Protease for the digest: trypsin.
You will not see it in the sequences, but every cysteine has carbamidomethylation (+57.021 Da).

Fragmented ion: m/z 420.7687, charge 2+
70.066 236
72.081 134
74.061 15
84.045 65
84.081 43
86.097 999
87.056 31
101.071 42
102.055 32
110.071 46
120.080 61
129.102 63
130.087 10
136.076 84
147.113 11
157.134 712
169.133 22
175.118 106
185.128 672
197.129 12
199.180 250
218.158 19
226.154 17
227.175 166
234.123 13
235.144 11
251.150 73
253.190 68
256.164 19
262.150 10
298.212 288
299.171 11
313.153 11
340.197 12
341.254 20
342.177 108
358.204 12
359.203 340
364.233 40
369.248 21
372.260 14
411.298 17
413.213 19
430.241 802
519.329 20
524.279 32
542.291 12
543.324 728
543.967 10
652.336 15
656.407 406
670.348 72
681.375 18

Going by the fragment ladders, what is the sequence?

With a charge of 2+, the precursor at m/z 420.7687 amounts to 839.523 Da as a neutral molecule.

y ladder as read from the C-terminus, with water plus a proton (19.018) as the base:
y1 175.118: +156.100 = R
y2 262.150: +87.032 = S
y3 359.203: +97.053 = P
y4 430.241: +71.038 = A
y5 543.324: +113.083 = L/I
y6 656.407: +113.083 = L/I
End of the y ladder to MH+: 184.12 = a mass that would fit A + L/I

The b-ion series, read from the N-terminus, with a start of 1.007 (one proton):
b2 185.128: +184.121 = a mass that would fit A + L/I
b3 298.212: +113.084 = L/I
b4 411.298: +113.086 = L/I

That gives [gap 184.121]LLAPSR; these steps do not settle the rest. Mass does not tell L from I, so L stands for either.

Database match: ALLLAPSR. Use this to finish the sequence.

AL accounts for the 184.121 gap (calc. 184.121).
The whole peptide comes to 839.523 Da, against 839.523 measured.

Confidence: 99%
Peak labels:
| m/z | ion |
|---|---|
| 175.118 | y1 |
| 262.150 | y2 |
| 359.203 | y3 |
| 430.241 | y4 |
| 543.324 | y5 |
| 656.407 | y6 |
| 185.128 | b2 |
| 298.212 | b3 |
| 411.298 | b4 |
| 342.177 | y3-17 |
| 413.213 | y4-17 |
| 157.134 | a2 |
| 199.180 | LL-28 internal |
| 227.175 | LL internal |
| 70.066 | imm P |
| 86.097 | imm L/I |